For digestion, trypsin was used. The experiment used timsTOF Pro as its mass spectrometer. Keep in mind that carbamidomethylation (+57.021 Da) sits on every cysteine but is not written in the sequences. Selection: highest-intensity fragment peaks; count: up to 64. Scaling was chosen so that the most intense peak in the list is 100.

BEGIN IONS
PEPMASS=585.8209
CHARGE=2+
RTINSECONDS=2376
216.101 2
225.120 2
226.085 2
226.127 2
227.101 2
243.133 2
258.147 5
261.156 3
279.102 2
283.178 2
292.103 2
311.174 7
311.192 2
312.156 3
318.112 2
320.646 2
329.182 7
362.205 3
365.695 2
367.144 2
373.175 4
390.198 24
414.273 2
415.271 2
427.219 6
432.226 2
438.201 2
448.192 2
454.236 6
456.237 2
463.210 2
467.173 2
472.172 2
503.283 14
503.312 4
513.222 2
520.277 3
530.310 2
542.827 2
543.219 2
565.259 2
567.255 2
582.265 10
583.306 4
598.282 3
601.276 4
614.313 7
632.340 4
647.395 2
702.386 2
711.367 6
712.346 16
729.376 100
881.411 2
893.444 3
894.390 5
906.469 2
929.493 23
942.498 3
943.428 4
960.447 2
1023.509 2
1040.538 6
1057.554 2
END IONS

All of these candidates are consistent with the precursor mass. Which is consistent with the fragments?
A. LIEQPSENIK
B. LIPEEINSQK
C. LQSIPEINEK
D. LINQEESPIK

Answer: C (LQSIPEINEK). b and y ion matches: 2 for A, 2 for B, 6 for C and 1 for D.

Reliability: near certain, 99%
Matched peaks: y6 729.376; y3 390.198; y8 929.493; y6-NH3 712.346; y4 503.283; b3 329.182; y5-H2O 614.313; b3-H2O 311.174; y6-H2O 711.367; internal-SIPE 427.219; y2-H2O 258.147; y3-NH3 373.175; y9-H2O^2 520.277; b3-NH3 312.156; internal-EI 243.133; internal-PE 227.101; b2-NH3 225.120; y9 1057.554